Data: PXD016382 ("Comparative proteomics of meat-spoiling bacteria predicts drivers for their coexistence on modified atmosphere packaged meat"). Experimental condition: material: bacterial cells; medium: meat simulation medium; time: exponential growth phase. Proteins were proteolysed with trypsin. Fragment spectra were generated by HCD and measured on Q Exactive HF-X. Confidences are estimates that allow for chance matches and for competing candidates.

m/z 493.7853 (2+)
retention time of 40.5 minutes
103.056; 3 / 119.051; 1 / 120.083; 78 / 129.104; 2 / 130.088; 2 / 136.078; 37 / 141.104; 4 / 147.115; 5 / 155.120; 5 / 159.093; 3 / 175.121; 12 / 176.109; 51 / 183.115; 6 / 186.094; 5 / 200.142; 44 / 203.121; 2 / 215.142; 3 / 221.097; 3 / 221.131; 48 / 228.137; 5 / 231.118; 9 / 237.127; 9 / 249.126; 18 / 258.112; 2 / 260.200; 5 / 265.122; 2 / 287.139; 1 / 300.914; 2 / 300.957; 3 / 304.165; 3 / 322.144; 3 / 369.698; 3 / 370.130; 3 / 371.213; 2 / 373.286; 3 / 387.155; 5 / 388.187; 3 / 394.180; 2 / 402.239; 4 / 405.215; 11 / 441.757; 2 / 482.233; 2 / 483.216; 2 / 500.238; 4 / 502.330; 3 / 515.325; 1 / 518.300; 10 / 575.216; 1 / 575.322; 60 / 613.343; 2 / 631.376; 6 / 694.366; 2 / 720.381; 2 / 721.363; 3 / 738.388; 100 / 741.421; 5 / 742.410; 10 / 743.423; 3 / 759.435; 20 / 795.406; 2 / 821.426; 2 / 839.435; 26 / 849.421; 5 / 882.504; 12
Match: NIQEEIIK
Reliability: 0.99
Also possible: none in contention
PTMs: none
Formula: C43H75N11O15
Calculated monoisotopic mass: 985.5444 Da
Error: +11.8 ppm
Share of listed intensity explained: 16%
Bond coverage: 6 of 7
Neutral mass: 985.556 Da
Order not shown by the fragments: N1-I2
Assigned peaks:
* 200.14 = a2
* 759.44 = y6
* 742.41 = y6-17
* 631.38 = y5
* 741.42 = y6-18
* 228.14 = b2
* 147.12 = y1
* 260.20 = y2
* 502.33 = y4
* 373.29 = y3
* 129.10 = y1-18
* 130.09 = y1-17
* 371.21 = y6-18^2+
Probably mixed in: FTYGLTER/2 at m/z 493.76, with y1 175.12, b2 249.13, y2 304.17, y3 405.22, y4 518.30, y5 575.32, y6 738.39, y7 839.44